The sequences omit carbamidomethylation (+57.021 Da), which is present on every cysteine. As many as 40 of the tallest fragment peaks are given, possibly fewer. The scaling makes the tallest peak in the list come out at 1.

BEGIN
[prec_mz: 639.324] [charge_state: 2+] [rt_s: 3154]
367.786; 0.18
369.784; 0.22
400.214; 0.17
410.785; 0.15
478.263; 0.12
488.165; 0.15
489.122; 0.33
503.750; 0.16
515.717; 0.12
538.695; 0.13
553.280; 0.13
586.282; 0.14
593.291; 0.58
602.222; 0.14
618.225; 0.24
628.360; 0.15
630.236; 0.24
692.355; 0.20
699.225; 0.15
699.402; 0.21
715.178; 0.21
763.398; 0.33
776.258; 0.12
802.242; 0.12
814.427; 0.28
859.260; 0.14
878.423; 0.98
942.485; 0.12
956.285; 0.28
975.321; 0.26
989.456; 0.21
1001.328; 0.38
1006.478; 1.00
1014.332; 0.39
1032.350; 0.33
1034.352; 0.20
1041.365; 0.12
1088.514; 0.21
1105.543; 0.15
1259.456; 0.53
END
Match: TAVQDAVDALM(+15.99)K
Posterior probability: 0.99
Other contenders: none found
Modified residues: oxidation on M11; Formula: C53H92N14O20S; Calculated monoisotopic mass: 1276.6333 Da; Intensity explained: 48%; From protein: Ran GTPase-activating protein 1 (RANGAP1, A0A3Q1NF03); Location: 518-529; Neutral mass: 1276.633 Da
Peak identities: 478.26 [y4+] | 593.29 [y5+] | 692.36 [y6+] | 763.40 [y7+] | 878.42 [y8+] | 1006.48 [y9+] | 503.75 [y9++] | 1105.54 [y10+] | 553.28 [y10++] | 400.21 [b4+] | 586.28 [b6+] | 628.36 [y6-CH4SO+] | 814.43 [y8-CH4SO+] | 942.49 [y9-CH4SO+] | 989.46 [y9-NH3+] | 1088.51 [y10-NH3+]

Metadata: The sample originates from Bos taurus. Proteolysis: trypsin. The data come from timsTOF Pro.